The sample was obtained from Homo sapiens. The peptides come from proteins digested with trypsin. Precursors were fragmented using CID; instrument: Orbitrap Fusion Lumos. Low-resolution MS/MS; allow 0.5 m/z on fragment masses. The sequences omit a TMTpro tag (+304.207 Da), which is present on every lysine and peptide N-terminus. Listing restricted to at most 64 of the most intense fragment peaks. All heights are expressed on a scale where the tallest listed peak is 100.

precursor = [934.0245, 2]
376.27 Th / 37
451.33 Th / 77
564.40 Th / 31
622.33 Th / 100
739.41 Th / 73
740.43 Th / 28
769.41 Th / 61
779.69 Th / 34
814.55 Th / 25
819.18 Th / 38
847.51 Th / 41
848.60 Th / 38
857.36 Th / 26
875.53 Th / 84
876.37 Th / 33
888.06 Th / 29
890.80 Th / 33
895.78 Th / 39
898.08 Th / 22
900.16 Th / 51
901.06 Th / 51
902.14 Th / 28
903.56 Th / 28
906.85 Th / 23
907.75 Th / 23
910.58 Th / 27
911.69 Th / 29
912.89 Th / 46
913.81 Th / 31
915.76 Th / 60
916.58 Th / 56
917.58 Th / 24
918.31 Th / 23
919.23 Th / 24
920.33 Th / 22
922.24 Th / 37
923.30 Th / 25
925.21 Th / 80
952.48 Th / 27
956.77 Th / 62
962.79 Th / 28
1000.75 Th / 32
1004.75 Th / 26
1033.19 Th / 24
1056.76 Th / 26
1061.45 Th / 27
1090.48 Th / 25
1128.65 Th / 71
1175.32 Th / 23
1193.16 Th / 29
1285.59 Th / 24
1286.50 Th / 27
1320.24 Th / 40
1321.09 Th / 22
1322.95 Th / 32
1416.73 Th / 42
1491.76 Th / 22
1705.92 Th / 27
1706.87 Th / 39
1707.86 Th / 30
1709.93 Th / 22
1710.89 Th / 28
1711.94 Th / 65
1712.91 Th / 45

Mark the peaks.
451.33 -> y1 +K; 564.40 -> y2 +L; 814.55 -> y4 +SY; 1128.65 -> y7 +NVT; 622.33 -> y8²⁺ +D; 1491.76 -> y10 +TF; 376.27 -> b1 +A; 739.41 -> b4 +TFD; 952.48 -> b6 +NV; 1416.73 -> b10; 1285.59 -> b9-H2O; 925.21 -> p-H2O²⁺; 740.43 -> b4+i

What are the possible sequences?
ATFDNVTSYLK, probability 0.99

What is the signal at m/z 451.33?
Peak at m/z 451.33, assigned y1: the last residue (K), charge 1+.

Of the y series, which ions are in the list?
y1, y2, y4, y7, y8 and y10.

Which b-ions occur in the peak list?
b1, b4, b6 and b10.